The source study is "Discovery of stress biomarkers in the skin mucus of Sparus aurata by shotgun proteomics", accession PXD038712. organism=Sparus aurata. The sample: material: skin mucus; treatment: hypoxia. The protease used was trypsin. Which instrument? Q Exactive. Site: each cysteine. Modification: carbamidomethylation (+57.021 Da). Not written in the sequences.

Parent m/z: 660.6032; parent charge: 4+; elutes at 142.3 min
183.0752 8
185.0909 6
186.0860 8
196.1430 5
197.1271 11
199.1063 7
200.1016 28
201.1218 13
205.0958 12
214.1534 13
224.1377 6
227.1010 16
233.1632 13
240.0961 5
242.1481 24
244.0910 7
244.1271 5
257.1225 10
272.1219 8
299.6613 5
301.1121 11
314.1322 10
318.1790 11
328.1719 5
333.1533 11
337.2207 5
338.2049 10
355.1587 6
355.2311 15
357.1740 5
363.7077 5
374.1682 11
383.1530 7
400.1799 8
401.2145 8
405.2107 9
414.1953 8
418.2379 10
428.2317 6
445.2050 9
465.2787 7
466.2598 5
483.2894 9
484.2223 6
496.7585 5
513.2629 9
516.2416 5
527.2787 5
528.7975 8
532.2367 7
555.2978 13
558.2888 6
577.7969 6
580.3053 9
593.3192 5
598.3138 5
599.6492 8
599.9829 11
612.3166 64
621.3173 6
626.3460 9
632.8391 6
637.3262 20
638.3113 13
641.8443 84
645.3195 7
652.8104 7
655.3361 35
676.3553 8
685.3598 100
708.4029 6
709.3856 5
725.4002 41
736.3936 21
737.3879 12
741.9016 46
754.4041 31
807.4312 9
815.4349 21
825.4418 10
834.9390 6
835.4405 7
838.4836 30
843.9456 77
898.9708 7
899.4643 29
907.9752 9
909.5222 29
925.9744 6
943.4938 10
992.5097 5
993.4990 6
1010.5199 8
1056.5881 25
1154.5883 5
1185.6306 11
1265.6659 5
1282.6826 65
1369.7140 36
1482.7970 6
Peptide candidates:
1. QLLQDGVAQGFISPEFALLGHRDK: 0.99
Monoisotopic mass: 2638.3867 Da
Mass error: -1.2 ppm
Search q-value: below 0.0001
Protein's organism: Sparus aurata
Residues whose order the peaks leave open: Q1-L2, R22-K24
Interpreted peaks: y12(2+) 685.3598; y11(2+) 641.8443; y15(2+) 843.9456; y11 1282.6826; y5 612.3166; y13(2+) 741.9016; y6 725.4002; y12 1369.7140; b6 655.3361; b7 754.4041; y7 838.4836; y8 909.5222; y16-NH3(2+) 899.4643; internal-AQ 200.1016; y9 1056.5881; b2 242.1481; y14(2+) 815.4349; b7-H2O 736.3936; b6-H2O 637.3262; internal-PE 227.1010; b3 355.2311; b6-NH3 638.3113; a2 214.1534; y4 555.2978; internal-IS 201.1218; internal-GF 205.0958; internal-QGF 333.1533; internal-PEF 374.1682; internal-QDG 301.1121; y10 1185.6306; internal-GFI 318.1790; internal-AQG 257.1225; y17(2+) 943.4938; b8 825.4418; y3 418.2379; internal-SPE 314.1322; b3-NH3 338.2049; b8-H2O 807.4312; b5-H2O 580.3053; internal-PEFA 445.2050; internal-GFIS 405.2107; y16(2+) 907.9752; b4 483.2894; y9(2+) 528.7975; y12-H2O(2+) 676.3553; internal-QDGV 400.1799; y3-NH3 401.2145; internal-LQDG 414.1953; b10 1010.5199; internal-QG 186.0860; internal-DGV 272.1219; internal-PE-CO 199.1063; y15-NH3(2+) 835.4405; y16-H2O(2+) 898.9708; internal-QD 244.0910; b4-H2O 465.2787; internal-PEFAL 558.2888; b10-NH3 993.4990; y13 1482.7970; y15-H2O(2+) 834.9390; internal-SP 185.0909; y11(3+) 428.2317; b2-H2O 224.1377; y11-H2O(2+) 632.8391; b5 598.3138; internal-LQD 357.1740; y11-NH3 1265.6659; y2-H2O 244.1271; b4-NH3 466.2598; b10-H2O 992.5097; b3-H2O 337.2207; y10(2+) 593.3192